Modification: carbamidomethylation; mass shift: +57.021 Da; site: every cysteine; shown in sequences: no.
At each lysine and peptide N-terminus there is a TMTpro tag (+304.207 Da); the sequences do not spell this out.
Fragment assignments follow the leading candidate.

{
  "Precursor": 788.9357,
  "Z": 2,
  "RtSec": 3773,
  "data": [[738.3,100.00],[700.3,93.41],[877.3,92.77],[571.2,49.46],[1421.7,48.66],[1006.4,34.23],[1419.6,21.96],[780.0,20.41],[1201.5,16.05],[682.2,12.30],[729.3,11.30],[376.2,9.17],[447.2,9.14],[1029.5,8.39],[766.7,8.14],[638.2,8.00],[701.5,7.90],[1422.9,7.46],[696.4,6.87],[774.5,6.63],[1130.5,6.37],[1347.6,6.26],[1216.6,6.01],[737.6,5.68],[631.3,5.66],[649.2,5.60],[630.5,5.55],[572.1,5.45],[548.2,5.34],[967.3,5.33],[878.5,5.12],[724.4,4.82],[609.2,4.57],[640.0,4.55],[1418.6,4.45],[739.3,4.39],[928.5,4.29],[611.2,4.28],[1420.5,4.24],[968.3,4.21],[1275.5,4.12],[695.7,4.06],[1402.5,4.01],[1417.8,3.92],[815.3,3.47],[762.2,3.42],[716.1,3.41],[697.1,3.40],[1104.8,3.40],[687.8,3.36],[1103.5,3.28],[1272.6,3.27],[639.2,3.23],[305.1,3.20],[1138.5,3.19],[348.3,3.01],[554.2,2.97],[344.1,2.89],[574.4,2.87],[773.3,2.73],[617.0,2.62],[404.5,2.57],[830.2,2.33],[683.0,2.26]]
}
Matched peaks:
| m/z | ion |
|---|---|
| 344.1 | y2-NH3 |
| 348.3 | a1 |
| 376.2 | b1 |
| 447.2 | b2 |
| 548.2 | b3 |
| 554.2 | y4-NH3 |
| 571.2 | y4 |
| 572.1 | y4 M+1 |
| 631.3 | b4-H2O |
| 649.2 | b4 |
| 700.3 | y5 |
| 762.2 | b5 |
| 780.0 | prec-H2O++ |
| 815.3 | y6 |
| 877.3 | b6 |
| 878.5 | b6 M+1 |
| 928.5 | y7 |
| 1006.4 | b7 |
| 1029.5 | y8 |
| 1103.5 | b8 |
| 1130.5 | y9 |
| 1201.5 | y10 |
| 1216.6 | b9 |
Rank 1: AATTLDEPIWR
Assignment confidence: 0.99
Formula: C65[13C]7H114N16[15N]2O21
Theoretical neutral mass: 1575.8581 Da
Mass error: -0.8 ppm
Bonds covered: 9 of 10
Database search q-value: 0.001
Protein: Synaptopodin 2-like protein (SYNPO2L, Q9H987)
Position in protein: 911-921
Taxon: Homo sapiens
Residues whose order the peaks leave open: W10-R11

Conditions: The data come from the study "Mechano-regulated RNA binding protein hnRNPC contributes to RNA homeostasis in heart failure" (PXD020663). Sample: Homo sapiens. FASP tryptic digestion, TMTpro 16-plex or TMT 10-plex labelling, basic reversed-phase prefractionation into 10 concatenated fractions, nanoLC on C18 Orbitrap Fusion Lumos, data-dependent SPS-MS3 reporter quantitation. Digested with trypsin. Mass spectrometer Orbitrap Fusion Lumos, fragmentation CID. Fragment masses are of low resolution, good to about 0.5 m/z.